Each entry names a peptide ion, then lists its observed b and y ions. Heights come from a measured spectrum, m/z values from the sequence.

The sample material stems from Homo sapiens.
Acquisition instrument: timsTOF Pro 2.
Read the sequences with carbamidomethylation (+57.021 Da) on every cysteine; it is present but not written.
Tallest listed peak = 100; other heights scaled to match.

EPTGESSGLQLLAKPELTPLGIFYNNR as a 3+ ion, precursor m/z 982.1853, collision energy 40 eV
385.172 [41%] [b4+]
547.293 [100%] [y9++]
566.268 [30%] [y4+]
597.817 [98%] [y10++]
601.246 [77%] [b6+]
713.337 [19%] [y5+]
767.407 [79%] [y13++]
866.973 [46%] [y15++]
883.442 [28%] [y7+]
980.057 [49%] [y17++]
986.443 [59%] [b10+]
1093.579 [46%] [y9+]
1099.527 [34%] [b11+]
1116.610 [57%] [b22++]
1172.655 [26%] [y21++]
1194.627 [50%] [y10+]
1216.171 [81%] [y22++]
1309.203 [32%] [y24++]
1533.806 [39%] [y13+]

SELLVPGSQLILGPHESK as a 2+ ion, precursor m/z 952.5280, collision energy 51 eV
330.166 [47%] [b3+]
443.250 [100%] [b4+]
500.246 [34%] [y4+]
542.318 [33%] [b5+]
597.299 [28%] [y5+]
654.321 [46%] [y6+]
767.405 [47%] [y7+]
880.489 [28%] [y8+]
1265.685 [5%] [y12+]
1362.738 [21%] [y13+]
1461.806 [45%] [y14+]
1574.890 [11%] [y15+]
1687.974 [19%] [y16+]

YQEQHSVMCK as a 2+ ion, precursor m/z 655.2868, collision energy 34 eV
292.129 [40%] [b2+]
307.143 [78%] [y2+]
421.172 [36%] [b3+]
438.184 [54%] [y3+]
537.252 [4%] [y4+]
624.284 [25%] [y5+]
686.289 [36%] [b5+]
761.343 [100%] [y6+]
773.321 [38%] [b6+]
872.390 [4%] [b7+]
889.402 [40%] [y7+]
1003.430 [24%] [b8+]
1018.444 [36%] [y8+]
1146.503 [62%] [y9+]
1163.461 [31%] [b9+]